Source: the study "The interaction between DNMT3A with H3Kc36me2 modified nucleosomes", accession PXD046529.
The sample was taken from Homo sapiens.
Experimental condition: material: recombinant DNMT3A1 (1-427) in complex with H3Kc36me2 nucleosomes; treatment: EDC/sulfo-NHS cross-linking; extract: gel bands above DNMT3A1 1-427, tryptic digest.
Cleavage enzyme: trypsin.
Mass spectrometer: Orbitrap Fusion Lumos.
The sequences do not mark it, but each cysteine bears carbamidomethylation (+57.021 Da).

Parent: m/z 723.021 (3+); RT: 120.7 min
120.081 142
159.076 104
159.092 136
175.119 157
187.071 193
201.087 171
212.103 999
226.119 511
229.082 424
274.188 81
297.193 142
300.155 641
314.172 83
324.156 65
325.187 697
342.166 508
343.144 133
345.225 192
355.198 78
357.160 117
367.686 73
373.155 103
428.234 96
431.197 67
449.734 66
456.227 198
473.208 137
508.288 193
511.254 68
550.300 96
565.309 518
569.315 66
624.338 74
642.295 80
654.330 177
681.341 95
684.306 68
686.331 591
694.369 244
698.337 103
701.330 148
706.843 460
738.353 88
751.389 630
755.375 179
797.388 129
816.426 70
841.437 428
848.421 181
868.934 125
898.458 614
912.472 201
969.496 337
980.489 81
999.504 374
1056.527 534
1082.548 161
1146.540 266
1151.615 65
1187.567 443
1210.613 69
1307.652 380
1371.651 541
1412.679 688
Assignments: no assignments
Peptide matches: unknown